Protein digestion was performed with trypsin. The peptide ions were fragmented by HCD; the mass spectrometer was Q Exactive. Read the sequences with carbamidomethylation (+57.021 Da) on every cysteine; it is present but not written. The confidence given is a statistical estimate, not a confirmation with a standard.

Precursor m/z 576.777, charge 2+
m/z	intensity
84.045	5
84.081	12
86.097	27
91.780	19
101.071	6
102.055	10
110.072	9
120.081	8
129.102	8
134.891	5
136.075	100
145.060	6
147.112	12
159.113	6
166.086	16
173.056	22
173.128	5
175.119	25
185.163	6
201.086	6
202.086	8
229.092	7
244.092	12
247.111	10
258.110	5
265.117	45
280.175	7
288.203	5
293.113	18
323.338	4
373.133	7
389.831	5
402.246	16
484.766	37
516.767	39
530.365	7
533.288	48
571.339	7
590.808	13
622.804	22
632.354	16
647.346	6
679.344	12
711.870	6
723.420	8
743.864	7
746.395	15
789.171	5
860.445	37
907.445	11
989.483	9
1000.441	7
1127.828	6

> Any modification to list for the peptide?
No, nothing to report.

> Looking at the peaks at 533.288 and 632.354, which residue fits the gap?
Difference 99.066, in line with valine (V) (residue mass 99.068).

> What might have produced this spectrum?
YENNVMNIR - 0.99

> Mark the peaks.
imm(Y) (136.08), y4 (533.29), a2 (265.12), y7 (860.45), imm(L/I) (86.10), y1 (175.12), b2 (293.11), y5 (632.35), y3 (402.25), y6 (746.40), int. EN (244.09), imm(E) (102.06), y8 (989.48), int. NN (229.09), imm(E-H2O) (84.05), y2 (288.20)

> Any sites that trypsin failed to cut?
No, none.

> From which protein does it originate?
Protein phosphatase 3 catalytic subunit alpha (Ppp3ca, P63328), residues 324 to 332 (other genes whose proteins hold it: 2).